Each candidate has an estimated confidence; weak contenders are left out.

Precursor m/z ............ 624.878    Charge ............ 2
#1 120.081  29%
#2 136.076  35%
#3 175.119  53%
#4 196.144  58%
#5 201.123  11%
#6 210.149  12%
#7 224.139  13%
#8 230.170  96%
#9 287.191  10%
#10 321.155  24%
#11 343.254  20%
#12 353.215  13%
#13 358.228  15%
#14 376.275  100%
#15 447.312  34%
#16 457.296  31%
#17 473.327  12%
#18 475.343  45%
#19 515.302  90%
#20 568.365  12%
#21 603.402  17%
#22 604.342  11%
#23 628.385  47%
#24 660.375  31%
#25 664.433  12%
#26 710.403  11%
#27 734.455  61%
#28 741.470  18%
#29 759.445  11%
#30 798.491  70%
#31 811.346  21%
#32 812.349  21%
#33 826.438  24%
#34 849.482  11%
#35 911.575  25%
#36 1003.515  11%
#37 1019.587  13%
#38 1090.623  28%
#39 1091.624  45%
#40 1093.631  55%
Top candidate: [+229.1629]-GLDIIGLYR - firm
Modified residues: a TMT 6/10/11-plex tag on the N-terminus
Monoisotopic mass: 1247.7441 Da
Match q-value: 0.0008
Order not fixed by the main ion series: none
Peak labels: y1 (175.119); y6 (734.455); y7 (849.482); b1 (287.191); b3 (515.302); b4 (628.385); b5 (741.470); b6 (798.491); b7 (911.575); y2-NH3 (321.155); y5-NH3 (604.342); Imm-Y (136.076); cleaved tag (230.170)

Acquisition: The biological source of the sample is Drosophila melanogaster. Sample details: run type: fraction series; strain: w1118; material: thorax (skeletal muscle), male; mixed conditions: age 1 week and 8 weeks; fraction: 7. Enzyme used for proteolysis: trypsin. Run on Orbitrap Fusion, fragmented with HCD.